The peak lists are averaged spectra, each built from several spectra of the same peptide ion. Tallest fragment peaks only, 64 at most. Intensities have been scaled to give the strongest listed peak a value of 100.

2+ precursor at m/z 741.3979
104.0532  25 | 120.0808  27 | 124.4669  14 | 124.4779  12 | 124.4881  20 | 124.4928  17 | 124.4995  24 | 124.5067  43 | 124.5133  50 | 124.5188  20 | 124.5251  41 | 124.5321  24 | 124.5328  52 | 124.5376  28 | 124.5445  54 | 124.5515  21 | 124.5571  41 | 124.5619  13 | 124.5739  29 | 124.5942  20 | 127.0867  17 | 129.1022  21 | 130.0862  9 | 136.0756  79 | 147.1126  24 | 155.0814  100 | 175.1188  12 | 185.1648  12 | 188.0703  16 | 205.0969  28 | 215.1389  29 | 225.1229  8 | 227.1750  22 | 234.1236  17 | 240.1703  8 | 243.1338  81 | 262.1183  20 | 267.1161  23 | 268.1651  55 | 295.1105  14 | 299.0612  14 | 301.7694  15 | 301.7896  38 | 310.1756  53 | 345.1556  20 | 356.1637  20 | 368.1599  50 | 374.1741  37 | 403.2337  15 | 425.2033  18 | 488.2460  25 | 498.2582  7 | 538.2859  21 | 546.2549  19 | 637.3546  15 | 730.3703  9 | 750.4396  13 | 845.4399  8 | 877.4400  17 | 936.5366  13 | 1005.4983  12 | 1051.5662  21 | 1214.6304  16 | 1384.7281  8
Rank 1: PGLYDSVLVLDYK
Assignment confidence: confident
Modified residues: none | Theoretical neutral mass: 1480.7813 Da | Matched intensity: 31% | Bond coverage: 11 of 12 | Protein: DNA polymerase II (polB, P21189) | Protein positions: 409-421 | Species: Escherichia coli | Order taken from the database: S6-V7
Peak labels: [(127.09, "a2+"), (129.10, "y1-H2O+"), (130.09, "y1-NH3+"), (136.08, "immonium Y"), (147.11, "y1+"), (155.08, "b2+"), (240.17, "a3+"), (268.17, "b3+"), (310.18, "y2+"), (425.20, "y3+"), (538.29, "y4+"), (546.25, "b5+"), (637.35, "y5+"), (750.44, "y6+"), (845.44, "b8+"), (936.54, "y8+"), (1051.57, "y9+"), (1214.63, "y10+"), (1384.73, "y12+")]

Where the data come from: Biological source: Escherichia coli. Dissociation method: HCD.